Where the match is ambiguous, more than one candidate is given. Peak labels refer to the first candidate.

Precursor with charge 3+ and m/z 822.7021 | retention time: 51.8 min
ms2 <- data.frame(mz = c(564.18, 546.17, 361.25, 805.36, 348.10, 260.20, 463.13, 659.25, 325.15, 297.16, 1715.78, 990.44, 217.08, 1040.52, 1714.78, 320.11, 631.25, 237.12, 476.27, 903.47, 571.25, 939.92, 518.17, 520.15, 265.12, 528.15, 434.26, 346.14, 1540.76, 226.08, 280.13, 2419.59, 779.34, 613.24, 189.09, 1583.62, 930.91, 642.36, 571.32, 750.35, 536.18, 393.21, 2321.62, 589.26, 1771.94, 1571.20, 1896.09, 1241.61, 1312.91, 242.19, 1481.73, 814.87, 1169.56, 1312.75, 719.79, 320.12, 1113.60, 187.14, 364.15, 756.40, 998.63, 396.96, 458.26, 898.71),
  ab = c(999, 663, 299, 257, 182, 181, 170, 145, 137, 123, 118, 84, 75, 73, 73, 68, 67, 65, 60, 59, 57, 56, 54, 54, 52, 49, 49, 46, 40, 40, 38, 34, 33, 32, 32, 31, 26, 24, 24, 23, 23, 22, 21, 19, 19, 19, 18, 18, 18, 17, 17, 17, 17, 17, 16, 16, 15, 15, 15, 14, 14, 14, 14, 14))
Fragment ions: 226.08 [b(2)]; 242.19 [y(2)-18]; 260.20 [y(2)]; 297.16 [a(3)]; 325.15 [b(3)]; 434.26 [y(4)]; 571.25 [b(5)-18]; 571.32 [y(5)]; 589.26 [b(5)]; 642.36 [y(6)]; 756.40 [y(7)]; 903.47 [y(8)]; 1040.52 [y(9)]; 1169.56 [y(10)]; 1714.78 [y(15)]; 1715.78 [y(15) M+1]
Leading candidate: (pyro)-QNVYTYSEEEAEHFNAHSSIK
Estimated confidence: confident
Next best: none in contention
Modified residues: cyclisation to pyroglutamate on the N-terminus | Precursor mass error: +3.0 ppm | Intensity explained: 20% | Cleavages seen: 12 of 20 | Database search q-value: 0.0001 | Neutral mass: 2465.084 Da | Order not shown by the fragments: Q1-N2, Y4-T5, S7-A11, I20-K21

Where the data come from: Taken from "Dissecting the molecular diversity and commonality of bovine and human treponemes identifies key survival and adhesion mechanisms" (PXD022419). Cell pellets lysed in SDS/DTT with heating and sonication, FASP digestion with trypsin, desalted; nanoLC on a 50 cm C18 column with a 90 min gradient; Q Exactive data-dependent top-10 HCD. Recorded for this sample: organism: Treponema phagedenis; material: cell pellet. Digestion: trypsin. Instrument used: Q Exactive.